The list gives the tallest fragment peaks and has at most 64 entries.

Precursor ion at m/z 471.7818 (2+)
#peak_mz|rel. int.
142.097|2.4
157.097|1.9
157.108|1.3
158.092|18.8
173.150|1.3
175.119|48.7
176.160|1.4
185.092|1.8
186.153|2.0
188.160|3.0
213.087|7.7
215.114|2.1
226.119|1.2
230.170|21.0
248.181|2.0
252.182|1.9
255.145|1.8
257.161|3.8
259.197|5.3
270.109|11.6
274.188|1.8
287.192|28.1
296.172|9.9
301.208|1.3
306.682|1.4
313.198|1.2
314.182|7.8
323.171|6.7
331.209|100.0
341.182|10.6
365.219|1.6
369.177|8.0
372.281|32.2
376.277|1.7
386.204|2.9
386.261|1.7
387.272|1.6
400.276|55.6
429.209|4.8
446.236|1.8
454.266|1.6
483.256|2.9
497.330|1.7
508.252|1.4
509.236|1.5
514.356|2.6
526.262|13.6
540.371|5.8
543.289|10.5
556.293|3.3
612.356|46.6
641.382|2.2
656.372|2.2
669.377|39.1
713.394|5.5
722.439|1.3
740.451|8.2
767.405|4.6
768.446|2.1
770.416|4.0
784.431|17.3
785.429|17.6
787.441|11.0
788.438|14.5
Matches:
1) (+229.16)-GLPDGVR (confidence 99%)
PTMs: a TMT 6/10/11-plex tag on the N-terminus
Formula: C38[13C]4H72N11[15N]O12
Matched intensity: 76%
Backbone bonds with an ion: 6 of 6
Organism: Rattus norvegicus
Precursor neutral mass: 941.549 Da
Order taken from the database: none
Assignments: 175.119 is y1, 274.188 is y2, 331.209 is y3, 446.236 is y4, 543.289 is y5, 656.372 is y6, 287.192 is b1, 400.276 is b2, 497.330 is b3, 612.356 is b4, 669.377 is b5, 768.446 is b6, 157.108 is y1-18, 158.092 is y1-17, 257.161 is y2-17, 313.198 is y3-18, 314.182 is y3-17, 429.209 is y4-17, 526.262 is y5-17, 259.197 is a1, 372.281 is a2, 641.382 is a5, 740.451 is a6, 157.097 is internal-GV, 185.092 is internal-PD-28, 213.087 is internal-PD, 270.109 is internal-PDG, 369.177 is internal-PDGV, 230.170 is whole tag

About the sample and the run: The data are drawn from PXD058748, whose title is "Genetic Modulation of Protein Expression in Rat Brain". The specimen is from Rattus norvegicus. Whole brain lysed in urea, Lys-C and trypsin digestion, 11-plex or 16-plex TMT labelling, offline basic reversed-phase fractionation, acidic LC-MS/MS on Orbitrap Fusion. Sample conditions: material: whole brain. Cleavage enzyme: trypsin. MS instrument: Orbitrap Fusion | fragmentation: HCD.